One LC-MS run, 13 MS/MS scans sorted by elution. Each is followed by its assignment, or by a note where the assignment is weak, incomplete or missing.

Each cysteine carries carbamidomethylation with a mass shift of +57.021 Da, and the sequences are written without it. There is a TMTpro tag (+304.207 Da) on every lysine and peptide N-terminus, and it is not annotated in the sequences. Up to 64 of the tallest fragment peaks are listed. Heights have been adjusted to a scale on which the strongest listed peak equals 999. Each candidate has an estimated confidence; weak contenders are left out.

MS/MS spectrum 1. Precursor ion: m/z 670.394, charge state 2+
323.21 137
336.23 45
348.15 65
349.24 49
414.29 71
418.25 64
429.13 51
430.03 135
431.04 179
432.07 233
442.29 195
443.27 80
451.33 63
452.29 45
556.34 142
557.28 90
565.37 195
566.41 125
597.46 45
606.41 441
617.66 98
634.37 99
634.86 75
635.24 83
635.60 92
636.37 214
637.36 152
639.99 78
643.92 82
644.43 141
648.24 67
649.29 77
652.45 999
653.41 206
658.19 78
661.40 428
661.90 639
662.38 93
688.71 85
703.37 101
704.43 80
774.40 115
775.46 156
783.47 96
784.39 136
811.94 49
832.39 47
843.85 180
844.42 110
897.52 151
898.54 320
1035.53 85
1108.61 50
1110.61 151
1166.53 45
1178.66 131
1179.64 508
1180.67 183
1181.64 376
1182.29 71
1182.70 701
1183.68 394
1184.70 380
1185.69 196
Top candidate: HNFAGGK via the M+1 peak
Probability correct: 60%
Assignments:
414.29	a1
442.29	b1
443.27	b1+i
451.33	y1
556.34	b2
565.37	y3
636.37	y4
703.37	b3
774.40	b4
783.47	y5
897.52	y6

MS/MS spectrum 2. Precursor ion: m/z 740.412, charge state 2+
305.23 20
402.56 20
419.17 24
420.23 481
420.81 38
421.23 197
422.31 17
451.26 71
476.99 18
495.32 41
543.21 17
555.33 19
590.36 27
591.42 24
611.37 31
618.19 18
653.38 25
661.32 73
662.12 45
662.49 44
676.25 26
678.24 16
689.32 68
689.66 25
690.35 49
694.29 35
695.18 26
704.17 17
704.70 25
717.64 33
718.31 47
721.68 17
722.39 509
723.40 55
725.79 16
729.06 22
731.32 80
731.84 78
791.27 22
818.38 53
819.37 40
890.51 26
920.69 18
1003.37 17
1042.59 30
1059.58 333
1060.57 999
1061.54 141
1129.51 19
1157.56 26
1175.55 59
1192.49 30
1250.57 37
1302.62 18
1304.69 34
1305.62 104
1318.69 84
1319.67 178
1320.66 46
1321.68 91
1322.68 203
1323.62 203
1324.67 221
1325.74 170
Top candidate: DGIVETSGQLR via the M+1 peak
Probability correct: 60%
Lower-ranked matches: DGLVETSGQLR via the M+1 peak - 30%; DGLVETSGQ[+0.9840]LR - 5%
Assignments (top candidate):
420.23	b1
590.36	b3
689.32	b4
818.38	b5
1042.59	y10-NH3
1059.58	y10
1304.69	b10

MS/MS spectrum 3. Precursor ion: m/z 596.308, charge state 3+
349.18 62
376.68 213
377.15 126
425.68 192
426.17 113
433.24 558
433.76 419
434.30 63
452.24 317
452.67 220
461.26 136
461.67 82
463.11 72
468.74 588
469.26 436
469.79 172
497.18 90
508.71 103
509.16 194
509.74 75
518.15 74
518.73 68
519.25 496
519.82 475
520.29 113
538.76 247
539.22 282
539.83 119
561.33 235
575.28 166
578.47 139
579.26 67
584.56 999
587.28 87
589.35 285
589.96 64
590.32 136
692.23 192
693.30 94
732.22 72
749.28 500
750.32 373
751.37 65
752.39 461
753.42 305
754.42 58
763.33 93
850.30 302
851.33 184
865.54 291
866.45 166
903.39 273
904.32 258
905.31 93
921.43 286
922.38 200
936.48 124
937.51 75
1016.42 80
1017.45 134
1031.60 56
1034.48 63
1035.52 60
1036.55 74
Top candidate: GNLYIATGDNNSSR via the M+1 peak
Probability correct: 95%
Elemental formula: C68[13C]7H121N21[15N]2O27
Explained intensity: 41%
Assignments:
349.18	y3
425.68	y8(2+)
461.26	y9(2+)
463.11	y4
519.25	b7(2+)
538.76	b8-H2O(2+)
561.33	a3
589.35	b3
589.96	p-H2O(3+)
692.23	y6
693.30	y6+i
732.22	y7-NH3
749.28	y7
752.39	b4
763.33	b12(2+)
850.30	y8
851.33	y8+i
865.54	b5
866.45	b5+i
903.39	y9-H2O
921.43	y9
922.38	y9+i
936.48	b6
937.51	b6+i
1016.42	y10-H2O
1017.45	y10-NH3
1034.48	y10

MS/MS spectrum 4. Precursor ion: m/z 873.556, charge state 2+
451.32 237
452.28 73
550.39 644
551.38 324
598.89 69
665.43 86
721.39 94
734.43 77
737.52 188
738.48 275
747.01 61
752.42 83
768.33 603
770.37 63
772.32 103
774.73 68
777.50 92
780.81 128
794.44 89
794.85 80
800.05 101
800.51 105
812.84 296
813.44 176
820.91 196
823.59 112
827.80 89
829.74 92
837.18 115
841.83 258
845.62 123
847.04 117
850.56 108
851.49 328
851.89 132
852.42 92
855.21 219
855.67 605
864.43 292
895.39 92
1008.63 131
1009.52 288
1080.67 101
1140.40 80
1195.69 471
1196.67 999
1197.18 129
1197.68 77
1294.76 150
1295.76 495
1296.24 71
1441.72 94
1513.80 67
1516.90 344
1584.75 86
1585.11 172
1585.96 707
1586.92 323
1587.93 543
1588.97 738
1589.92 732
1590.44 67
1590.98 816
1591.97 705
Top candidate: KLTEDVK via the M+1 peak
Probability correct: 90%
Elemental formula: C60[13C]21H140N12[15N]6O22
Explained intensity: 16%
Species: Streptomyces formicae
Assignments:
451.32	y1
452.28	y1+i
550.39	y2
665.43	y3
737.52	b1
777.50	y4-NH3
794.44	y4
850.56	b2
895.39	y5
1008.63	y6
1080.67	b4
1195.69	b5
1294.76	b6

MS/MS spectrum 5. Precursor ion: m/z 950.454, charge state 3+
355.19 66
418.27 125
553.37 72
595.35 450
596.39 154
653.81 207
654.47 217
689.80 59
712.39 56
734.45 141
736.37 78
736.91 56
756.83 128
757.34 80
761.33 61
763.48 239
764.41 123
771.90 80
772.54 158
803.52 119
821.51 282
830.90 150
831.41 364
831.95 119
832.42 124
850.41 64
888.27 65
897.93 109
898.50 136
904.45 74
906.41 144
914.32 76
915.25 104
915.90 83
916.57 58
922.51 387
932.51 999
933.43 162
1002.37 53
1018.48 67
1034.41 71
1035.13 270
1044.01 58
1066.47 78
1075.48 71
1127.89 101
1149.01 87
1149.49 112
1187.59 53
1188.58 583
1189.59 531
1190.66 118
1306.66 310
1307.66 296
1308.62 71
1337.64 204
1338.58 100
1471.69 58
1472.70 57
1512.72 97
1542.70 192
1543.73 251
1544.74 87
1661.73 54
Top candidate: YEEEYGLPDAAPEDTTPAPPPER via the M+1 peak
Probability correct: 90%
Elemental formula: C120[13C]7H187N27[15N]2O45
Explained intensity: 40%
Species: Streptomyces formicae
Assignments:
595.35	y5
596.39	y5+i
653.81	y12(2+)
736.37	b10(2+)
763.48	y7
764.41	y7+i
771.90	b11(2+)
830.90	y16(2+)
915.90	y18(2+)
1018.48	b5
1034.41	b16-H2O(2+)
1075.48	b6
1127.89	b18(2+)
1188.58	b7
1189.59	b7+i
1306.66	y12
1307.66	y12+i
1337.64	b22(2+)
1471.69	b10
1472.70	b10+i
1542.70	b11

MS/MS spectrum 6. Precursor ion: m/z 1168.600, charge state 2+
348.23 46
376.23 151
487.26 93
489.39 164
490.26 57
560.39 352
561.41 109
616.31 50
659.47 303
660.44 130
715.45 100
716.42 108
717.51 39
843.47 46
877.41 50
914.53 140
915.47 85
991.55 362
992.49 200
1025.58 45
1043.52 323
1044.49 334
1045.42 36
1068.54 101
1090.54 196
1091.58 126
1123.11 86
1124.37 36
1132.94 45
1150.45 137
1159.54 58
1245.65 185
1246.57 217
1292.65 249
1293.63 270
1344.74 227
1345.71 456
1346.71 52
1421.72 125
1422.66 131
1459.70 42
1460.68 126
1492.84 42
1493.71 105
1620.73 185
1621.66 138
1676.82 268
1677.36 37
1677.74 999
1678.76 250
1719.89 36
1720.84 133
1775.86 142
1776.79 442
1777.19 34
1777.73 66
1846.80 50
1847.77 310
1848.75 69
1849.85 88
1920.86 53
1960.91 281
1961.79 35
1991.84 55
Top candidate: ALAVGCDVSDEAQVEAAVAR via the M+1 peak
Probability correct: 99%
Elemental formula: C91[13C]7H164N26[15N]2O35S
Explained intensity: 50%
Species: Streptomyces formicae
Assignments:
348.23	a1
376.23	b1
487.26	y5
489.39	b2
490.26	b2+i
560.39	b3
561.41	b3+i
616.31	y6
659.47	b4
660.44	b4+i
715.45	y7
716.42	b5
717.51	b5+i
843.47	y8
914.53	y9
915.47	y9+i
991.55	b7
992.49	b7+i
1025.58	y10-H2O
1043.52	y10
1090.54	b8
1091.58	b8+i
1245.65	y12
1292.65	b10
1344.74	y13
1421.72	b11
1422.66	b11+i
1459.70	y14
1492.84	b12
1620.73	b13
1621.66	b13+i
1676.82	y16
1719.89	b14
1775.86	y17
1846.80	y18

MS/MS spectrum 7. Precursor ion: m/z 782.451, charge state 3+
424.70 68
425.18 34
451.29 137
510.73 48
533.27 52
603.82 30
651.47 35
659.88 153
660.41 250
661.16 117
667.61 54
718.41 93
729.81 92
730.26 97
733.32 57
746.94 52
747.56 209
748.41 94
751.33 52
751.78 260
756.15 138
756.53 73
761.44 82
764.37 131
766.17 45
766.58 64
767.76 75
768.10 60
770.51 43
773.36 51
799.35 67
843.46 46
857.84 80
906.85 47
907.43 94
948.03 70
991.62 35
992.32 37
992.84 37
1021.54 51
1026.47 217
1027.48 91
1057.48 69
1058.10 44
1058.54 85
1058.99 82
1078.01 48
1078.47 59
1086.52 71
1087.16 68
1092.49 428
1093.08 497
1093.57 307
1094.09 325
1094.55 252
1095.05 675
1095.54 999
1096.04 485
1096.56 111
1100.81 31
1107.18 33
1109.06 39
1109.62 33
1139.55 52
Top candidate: GGSYELDLTISRPTVK via the M+1 peak
Probability correct: 60%
Assignments:
451.29	y1
660.41	y9(2+)
991.62	y6
1026.47	b7
1027.48	b7+i
1139.55	b8

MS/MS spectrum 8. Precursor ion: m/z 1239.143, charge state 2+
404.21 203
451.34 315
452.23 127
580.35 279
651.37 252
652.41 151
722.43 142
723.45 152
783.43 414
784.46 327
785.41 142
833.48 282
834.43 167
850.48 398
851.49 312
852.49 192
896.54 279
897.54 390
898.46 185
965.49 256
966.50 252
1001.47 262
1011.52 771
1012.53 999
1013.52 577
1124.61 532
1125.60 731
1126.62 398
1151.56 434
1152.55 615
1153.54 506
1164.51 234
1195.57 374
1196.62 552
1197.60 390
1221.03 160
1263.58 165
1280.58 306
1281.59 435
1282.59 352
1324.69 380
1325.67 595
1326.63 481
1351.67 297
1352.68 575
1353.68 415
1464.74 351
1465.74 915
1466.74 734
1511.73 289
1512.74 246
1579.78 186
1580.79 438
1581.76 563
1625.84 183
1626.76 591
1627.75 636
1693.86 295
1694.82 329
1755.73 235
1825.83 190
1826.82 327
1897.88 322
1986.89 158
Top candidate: VSYEIDLAEGEDQAAEK via the M+2 peak
Probability correct: 85%
Lower-ranked matches: VSYEIDLAEGEDQ[+0.9840]AAEK via the M+1 peak - 10%
Either deamidation, or the instrument picked a heavier isotope.
Elemental formula: C95[13C]14H173N21[15N]4O39
Explained intensity: 30%
Species: Streptomyces formicae
Assignments (top candidate):
404.21	b1
451.34	y1
452.23	y1+i
580.35	y2
651.37	y3
722.43	y4
783.43	b4
833.48	y5-NH3
834.43	y5-NH3+i
850.48	y5
896.54	b5
965.49	y6
1011.52	b6
1124.61	b7
1151.56	y8
1195.57	b8
1263.58	y9-NH3
1280.58	y9
1324.69	b9
1351.67	y10
1464.74	y11
1579.78	y12
1625.84	b12

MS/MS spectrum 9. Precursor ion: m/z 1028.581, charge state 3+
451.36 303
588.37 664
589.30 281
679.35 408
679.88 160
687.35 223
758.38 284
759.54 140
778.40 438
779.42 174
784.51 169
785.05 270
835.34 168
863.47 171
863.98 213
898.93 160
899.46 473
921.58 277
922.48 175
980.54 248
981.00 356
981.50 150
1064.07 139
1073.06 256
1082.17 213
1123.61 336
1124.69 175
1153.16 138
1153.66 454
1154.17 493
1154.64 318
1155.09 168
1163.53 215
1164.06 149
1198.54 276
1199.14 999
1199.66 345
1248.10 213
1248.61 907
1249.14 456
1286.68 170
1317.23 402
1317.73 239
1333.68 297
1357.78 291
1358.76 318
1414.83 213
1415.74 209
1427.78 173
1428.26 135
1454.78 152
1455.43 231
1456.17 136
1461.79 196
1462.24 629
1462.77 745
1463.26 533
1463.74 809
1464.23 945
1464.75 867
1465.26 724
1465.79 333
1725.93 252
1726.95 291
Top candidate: LN[+0.9840]MDKFPLTGAYTTYAVHK
Probability correct: 90%
Elemental formula: C124[13C]21H226N26[15N]6O38S
Explained intensity: 48%
Species: Streptomyces formicae
Assignments:
451.36	y1
588.37	y2
589.30	y2+i
679.35	y9(2+)
687.35	y3
758.38	y4 or y11(2+)
785.05	b8(2+)
835.34	b9(2+)
863.47	y13(2+)
899.46	b11(2+)
921.58	y5
922.48	y5+i
981.00	b12(2+)
1073.06	b14-H2O(2+)
1082.17	b14(2+)
1123.61	y7
1124.69	y7+i
1153.66	y15(2+)
1163.53	b15(2+)
1199.14	b16(2+)
1248.61	b17(2+)
1286.68	y8
1317.23	b18(2+)
1333.68	y18(2+)
1357.78	y9
1358.76	b6
1414.83	y10
1415.74	y10+i
1427.78	a7
1725.93	y13
1726.95	b10

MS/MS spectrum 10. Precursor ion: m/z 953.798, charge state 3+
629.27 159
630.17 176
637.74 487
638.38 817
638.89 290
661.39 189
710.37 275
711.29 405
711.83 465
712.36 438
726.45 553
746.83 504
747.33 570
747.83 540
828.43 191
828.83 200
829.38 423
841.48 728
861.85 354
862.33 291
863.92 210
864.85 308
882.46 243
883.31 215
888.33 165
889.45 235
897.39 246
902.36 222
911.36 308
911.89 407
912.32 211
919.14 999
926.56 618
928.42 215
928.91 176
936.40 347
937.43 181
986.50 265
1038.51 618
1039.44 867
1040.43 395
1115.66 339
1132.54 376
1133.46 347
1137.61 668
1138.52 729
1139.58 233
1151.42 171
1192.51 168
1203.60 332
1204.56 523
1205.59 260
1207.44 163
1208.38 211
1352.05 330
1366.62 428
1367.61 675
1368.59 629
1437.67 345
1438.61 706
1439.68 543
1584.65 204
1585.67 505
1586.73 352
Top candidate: GDIAFDDVHFAYAEDEEALTGIR via the M+1 peak
Probability correct: 99%
Elemental formula: C121[13C]7H189N29[15N]2O43
Explained intensity: 25%
Species: Streptomyces formicae
Assignments:
630.17	y6
637.74	b9(2+)
661.39	b4
710.37	y13-H2O(2+)
747.33	b11(2+)
828.83	b12(2+)
861.85	y15(2+)
863.92	b13(2+)
888.33	y8
911.36	y16(2+)
928.42	b14(2+)
1038.51	b7
1132.54	y10
1137.61	b8
1203.60	y11
1207.44	b19(2+)
1366.62	y12
1437.67	y13
1584.65	y14

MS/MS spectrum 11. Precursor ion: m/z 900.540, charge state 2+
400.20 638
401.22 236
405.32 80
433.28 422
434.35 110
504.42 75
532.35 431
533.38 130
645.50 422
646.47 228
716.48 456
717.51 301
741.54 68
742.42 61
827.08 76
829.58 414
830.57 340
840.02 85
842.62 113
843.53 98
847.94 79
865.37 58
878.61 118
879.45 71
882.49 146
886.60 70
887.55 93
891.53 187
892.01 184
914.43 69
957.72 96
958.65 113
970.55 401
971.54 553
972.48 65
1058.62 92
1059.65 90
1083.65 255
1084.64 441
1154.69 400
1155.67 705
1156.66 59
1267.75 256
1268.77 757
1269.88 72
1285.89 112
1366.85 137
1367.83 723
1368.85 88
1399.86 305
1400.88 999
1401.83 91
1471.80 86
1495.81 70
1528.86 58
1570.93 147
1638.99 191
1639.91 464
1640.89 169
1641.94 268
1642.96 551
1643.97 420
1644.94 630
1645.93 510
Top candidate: QVLALGATLLDAGPR via the M+1 peak
Probability correct: 99%
Elemental formula: C74[13C]7H140N20[15N]2O23
Explained intensity: 37%
Species: Streptomyces formicae
Assignments:
400.20	y4
401.22	y4+i
405.32	a1
433.28	b1
434.35	b1+i
504.42	a2
532.35	b2
533.38	b2+i
645.50	b3
646.47	b3+i
716.48	b4
741.54	y7
829.58	b5
842.62	y8
886.60	b6
892.01	p-NH3(2+)
957.72	b7
970.55	y10
1058.62	b8
1083.65	y11
1154.69	y12
1267.75	y13
1366.85	y14
1399.86	b11

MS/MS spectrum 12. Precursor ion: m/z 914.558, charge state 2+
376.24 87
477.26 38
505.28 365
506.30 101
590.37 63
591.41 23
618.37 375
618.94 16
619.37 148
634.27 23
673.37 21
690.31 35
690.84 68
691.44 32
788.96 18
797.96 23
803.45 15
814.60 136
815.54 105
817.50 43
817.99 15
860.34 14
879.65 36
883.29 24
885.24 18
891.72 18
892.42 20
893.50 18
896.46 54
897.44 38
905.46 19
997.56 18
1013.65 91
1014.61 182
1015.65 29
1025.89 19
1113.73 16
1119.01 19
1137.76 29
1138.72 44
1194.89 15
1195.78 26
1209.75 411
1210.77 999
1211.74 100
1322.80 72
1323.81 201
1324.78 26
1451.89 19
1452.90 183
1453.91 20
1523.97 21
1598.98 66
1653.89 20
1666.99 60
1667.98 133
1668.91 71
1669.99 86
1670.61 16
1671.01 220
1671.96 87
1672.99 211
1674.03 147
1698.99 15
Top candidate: AEIPVPLLGPFLTR via the M+1 peak
Probability correct: 99%
Elemental formula: C81[13C]7H144N18[15N]2O21
Explained intensity: 32%
Species: Streptomyces formicae
Assignments:
376.24	b1
477.26	a2
505.28	b2
506.30	b2+i
590.37	a3
618.37	b3
673.37	y6-NH3
690.31	y6
814.60	b5
1013.65	y9
1137.76	b8
1209.75	y11
1322.80	y12
1523.97	a12

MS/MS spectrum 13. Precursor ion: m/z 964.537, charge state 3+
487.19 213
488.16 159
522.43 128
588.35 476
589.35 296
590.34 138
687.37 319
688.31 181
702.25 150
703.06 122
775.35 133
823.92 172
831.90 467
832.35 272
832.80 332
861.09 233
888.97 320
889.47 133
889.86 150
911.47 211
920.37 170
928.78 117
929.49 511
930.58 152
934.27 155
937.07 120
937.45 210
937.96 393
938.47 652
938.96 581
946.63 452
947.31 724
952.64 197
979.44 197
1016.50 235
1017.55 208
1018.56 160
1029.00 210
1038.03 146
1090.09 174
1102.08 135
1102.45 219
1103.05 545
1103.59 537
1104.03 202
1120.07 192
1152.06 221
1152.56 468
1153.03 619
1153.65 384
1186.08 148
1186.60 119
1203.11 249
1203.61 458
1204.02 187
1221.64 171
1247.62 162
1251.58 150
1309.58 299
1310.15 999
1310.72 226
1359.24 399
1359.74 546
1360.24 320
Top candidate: DWSLGALAETAELLVSELVTNVVR via the M+2 peak
Probability correct: 90%
Elemental formula: C123[13C]7H214N30[15N]2O41
Explained intensity: 22%
Species: Streptomyces formicae
Assignments:
487.19	y4
588.35	y5
687.37	y6
688.31	y6+i
775.35	b12(2+)
831.90	b13(2+)
911.47	y8-H2O
929.49	y8
930.58	y8+i
934.27	b6
937.96	b15(2+)
1016.50	y9
1102.45	b18(2+)
1152.06	b19(2+)
1247.62	b9

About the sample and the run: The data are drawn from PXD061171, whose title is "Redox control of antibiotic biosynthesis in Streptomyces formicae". In terms of species, the sample is from Streptomyces formicae. Experimental condition: material: whole-cell biomass; medium: SFM agar; time: 5 days growth. Proteolytic enzyme: trypsin. MS/MS on Orbitrap Eclipse, fragmentation by CID. Fragment masses are of low resolution, good to about 0.5 m/z.